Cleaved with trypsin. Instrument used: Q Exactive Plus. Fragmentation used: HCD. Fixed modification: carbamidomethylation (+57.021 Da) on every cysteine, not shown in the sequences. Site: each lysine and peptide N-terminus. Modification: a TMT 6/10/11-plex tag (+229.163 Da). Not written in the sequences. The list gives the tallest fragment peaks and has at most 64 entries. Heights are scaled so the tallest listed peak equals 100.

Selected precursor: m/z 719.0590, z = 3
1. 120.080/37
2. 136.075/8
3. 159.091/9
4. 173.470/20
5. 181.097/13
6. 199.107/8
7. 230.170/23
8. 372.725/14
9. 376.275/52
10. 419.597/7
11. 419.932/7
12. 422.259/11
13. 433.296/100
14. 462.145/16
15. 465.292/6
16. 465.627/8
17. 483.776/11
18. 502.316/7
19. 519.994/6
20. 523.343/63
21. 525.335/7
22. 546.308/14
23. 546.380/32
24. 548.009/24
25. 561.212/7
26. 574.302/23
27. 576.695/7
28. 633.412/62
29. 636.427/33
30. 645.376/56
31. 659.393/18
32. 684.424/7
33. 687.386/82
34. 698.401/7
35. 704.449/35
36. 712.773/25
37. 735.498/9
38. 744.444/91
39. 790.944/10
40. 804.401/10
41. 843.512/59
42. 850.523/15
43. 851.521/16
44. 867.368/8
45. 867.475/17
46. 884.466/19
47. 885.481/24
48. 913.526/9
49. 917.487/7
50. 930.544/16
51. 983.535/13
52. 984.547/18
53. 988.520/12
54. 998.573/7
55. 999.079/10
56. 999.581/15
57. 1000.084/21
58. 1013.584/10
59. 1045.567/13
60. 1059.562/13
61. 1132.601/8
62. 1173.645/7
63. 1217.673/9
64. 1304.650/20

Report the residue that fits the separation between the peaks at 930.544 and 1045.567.
The gap is 115.023, which matches aspartate (D), residue mass 115.027.

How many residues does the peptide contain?
It contains 18 residues.

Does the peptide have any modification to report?
No modification to report.

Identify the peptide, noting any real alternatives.
ASGTVVVSDSGDFASIGK
Confidence: firm
Other contenders: none found

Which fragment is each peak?
120.080: Imm-F, 230.170: cleaved tag, 376.275: y1, 433.296: y2, 483.776: y7²⁺, 546.308: b4, 546.380: y3, 633.412: y4, 645.376: b5, 704.449: y5, 744.444: b6, 843.512: b7, 851.521: y6, 884.466: y16²⁺, 930.544: b8, 1045.567: b9, 1132.601: b10, 1304.650: b12

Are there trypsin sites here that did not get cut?
Missed cleavages: none.

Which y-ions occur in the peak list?
y1, y2, y3, y4, y5, y6, y7 and y16.

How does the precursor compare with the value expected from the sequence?
Theoretical m/z 719.0597; mass error -1.0 ppm.

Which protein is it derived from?
Transaldolase (CTHT_0013420, G0S1F6, Chaetomium thermophilum), residues 10 to 27.